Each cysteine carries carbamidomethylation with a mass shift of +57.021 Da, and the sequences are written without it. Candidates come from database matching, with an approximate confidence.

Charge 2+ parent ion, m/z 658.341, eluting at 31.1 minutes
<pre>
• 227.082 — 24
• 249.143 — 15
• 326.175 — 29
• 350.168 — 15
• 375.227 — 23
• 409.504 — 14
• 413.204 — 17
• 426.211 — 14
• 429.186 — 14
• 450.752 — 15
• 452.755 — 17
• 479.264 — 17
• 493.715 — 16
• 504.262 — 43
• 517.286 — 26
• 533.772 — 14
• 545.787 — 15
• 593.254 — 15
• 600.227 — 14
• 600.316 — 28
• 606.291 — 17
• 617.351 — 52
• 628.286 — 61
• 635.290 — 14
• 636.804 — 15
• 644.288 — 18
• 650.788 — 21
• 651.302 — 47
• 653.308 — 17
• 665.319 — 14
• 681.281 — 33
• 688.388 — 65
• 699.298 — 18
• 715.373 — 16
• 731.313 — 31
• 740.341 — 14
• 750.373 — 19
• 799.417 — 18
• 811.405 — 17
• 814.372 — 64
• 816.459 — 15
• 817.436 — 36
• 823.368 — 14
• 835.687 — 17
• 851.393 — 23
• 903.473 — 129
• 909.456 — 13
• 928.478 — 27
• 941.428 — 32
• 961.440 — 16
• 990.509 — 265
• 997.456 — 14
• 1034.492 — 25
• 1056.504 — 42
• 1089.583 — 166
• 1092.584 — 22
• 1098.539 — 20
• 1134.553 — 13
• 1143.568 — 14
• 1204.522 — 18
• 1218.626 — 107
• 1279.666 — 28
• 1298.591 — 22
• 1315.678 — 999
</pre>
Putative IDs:
1. PEVSSQALEDLK: very strong
PTMs: none
Chemical formula: C56H94N14O22
Explained intensity: 68%
Backbone bonds with an ion: 10 of 11
From protein: Thrombospondin type 3 repeat-containing protein (SAMN05444388_109118, A0A1M5S404)
Taxon: Flavobacterium johnsoniae
Observed mass: 1314.667 Da
Peptide ends: one end was not made by the enzyme
Annotated peaks: 375.23: y(3), 504.26: y(4), 617.35: y(5), 688.39: y(6), 816.46: y(7), 903.47: y(8), 990.51: y(9), 1089.58: y(10), 1218.63: y(11), 326.18: b(3), 413.20: b(4), 628.29: b(6), 1056.50: b(10), 600.32: y(5)-NH3, 799.42: y(7)-NH3, 1315.68: parent

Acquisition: Sample: Flavobacterium johnsoniae. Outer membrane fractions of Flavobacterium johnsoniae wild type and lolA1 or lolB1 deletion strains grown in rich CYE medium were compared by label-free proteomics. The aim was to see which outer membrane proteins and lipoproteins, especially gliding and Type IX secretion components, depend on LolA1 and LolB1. The protease used was trypsin. For these measurements the instrument was timsTOF Pro.